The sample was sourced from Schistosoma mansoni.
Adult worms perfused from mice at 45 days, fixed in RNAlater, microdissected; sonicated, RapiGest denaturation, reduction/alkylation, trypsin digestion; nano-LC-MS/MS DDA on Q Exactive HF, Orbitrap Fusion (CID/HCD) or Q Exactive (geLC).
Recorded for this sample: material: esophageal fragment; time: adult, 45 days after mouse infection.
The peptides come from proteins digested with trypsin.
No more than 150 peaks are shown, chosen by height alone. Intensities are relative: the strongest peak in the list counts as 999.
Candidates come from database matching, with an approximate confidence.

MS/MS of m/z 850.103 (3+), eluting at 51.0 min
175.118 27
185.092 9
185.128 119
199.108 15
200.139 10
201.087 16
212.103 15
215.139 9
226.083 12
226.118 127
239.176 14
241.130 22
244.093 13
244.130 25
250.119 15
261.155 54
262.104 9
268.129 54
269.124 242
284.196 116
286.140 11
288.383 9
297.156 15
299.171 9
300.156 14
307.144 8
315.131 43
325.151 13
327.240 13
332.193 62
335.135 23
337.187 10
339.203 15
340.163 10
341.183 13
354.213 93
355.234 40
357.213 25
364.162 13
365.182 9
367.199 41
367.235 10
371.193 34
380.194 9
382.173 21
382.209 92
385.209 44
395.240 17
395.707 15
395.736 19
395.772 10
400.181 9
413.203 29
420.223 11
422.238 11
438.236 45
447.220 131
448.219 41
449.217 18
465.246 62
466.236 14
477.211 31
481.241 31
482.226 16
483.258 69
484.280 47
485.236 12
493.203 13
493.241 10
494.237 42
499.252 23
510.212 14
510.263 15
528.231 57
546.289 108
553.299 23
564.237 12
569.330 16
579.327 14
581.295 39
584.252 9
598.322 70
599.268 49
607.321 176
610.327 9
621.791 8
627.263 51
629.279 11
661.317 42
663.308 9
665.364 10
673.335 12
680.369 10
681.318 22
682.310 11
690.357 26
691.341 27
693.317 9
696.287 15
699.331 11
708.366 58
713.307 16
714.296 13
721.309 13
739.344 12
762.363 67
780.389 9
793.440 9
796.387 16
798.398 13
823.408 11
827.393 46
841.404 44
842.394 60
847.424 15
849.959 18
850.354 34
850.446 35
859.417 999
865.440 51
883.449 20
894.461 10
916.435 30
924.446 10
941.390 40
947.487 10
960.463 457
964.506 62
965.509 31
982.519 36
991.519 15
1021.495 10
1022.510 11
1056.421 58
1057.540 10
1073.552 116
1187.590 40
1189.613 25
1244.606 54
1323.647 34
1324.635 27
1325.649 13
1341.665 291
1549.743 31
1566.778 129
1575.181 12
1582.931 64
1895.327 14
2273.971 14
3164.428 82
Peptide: AIVAENPSTVPGAPGNLTPTDVDANK
ID confidence: confident, 99%
Other possibilities: none found
Formula: C109H178N30O40
Explained intensity: 68%
Bonds covered: 19 of 25
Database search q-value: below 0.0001
Observed mass: 2547.287 Da
Order taken from the database: A1-I2, P7-T9, P11-A13, N25-K26
Matched peaks: internal PS 185.092; b2 185.128; internal TP 199.108; internal AE 201.087; internal NP 212.103; internal LT 215.139; internal EN-H2O 226.083; internal PGA 226.118; internal EN 244.093; y2-NH3 244.130; y2 261.155; internal PST-H2O 268.129; internal PGN 269.124; b3 284.196; internal PST 286.140; internal VAE 300.156; internal AEN 315.131; a4 327.240; y3 332.193; internal APGN 340.163; b4 355.234; internal PGAPG 380.194; internal PGNL 382.209; internal PSTV 385.209; internal NPST 400.181; internal PTDV 413.203; y4 447.220; y4 M+1 448.219; internal PGNLT 483.258; b5 484.280; internal PGAPGN 494.237; internal PTDVD 528.231; y5 546.289; b6-NH3 581.295; b6 598.322; internal PTDVDA 599.268; y6 661.317; y7 762.363; y8-H2O 841.404; y8-NH3 842.394; y8 859.417; b9-H2O 865.440; b9 883.449; y9 960.463; b10-H2O 964.506; b10-H2O M+1 965.509; b10 982.519; y10 1073.552; y11 1187.590; b13-H2O 1189.613; y12 1244.606; y13-H2O 1323.647; y13 1341.665; y16-NH3 1549.743; y16 1566.778